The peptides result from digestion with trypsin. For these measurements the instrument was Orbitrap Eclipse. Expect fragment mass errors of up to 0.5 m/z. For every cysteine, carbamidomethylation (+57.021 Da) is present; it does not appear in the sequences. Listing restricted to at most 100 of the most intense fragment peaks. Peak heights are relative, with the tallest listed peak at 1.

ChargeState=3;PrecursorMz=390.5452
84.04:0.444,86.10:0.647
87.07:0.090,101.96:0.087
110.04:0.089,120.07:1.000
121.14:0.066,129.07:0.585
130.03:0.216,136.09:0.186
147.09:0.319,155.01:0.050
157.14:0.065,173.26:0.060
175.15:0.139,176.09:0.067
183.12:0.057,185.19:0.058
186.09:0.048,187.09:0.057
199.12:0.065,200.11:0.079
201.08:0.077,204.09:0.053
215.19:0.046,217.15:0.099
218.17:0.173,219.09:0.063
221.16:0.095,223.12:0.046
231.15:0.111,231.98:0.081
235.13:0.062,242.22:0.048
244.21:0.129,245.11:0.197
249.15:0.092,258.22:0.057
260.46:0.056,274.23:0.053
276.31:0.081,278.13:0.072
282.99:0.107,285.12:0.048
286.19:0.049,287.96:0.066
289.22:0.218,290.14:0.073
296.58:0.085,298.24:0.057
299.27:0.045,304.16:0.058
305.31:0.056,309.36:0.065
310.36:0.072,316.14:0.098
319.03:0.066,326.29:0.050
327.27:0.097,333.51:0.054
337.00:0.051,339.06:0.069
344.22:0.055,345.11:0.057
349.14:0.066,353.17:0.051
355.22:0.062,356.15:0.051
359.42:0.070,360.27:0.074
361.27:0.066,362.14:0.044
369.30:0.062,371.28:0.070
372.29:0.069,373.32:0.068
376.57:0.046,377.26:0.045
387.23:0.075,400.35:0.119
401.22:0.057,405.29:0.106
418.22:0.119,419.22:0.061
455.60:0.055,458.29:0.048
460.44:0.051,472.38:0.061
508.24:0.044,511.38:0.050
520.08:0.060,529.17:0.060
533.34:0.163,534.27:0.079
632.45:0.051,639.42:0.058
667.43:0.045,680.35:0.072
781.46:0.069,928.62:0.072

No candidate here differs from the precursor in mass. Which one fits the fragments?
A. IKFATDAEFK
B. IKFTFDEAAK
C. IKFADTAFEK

Best fit: B
b and y ions matched: 10 for A, 14 for B and 12 for C.

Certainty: 99%
Fragment matches:
86.10: Imm-L/I
120.07: Imm-F
129.07: y1-18
147.09: y1
218.17: y2
242.22: b2
289.22: y3
371.28: b3-18
418.22: y4
533.34: y5
680.35: y6
781.46: y7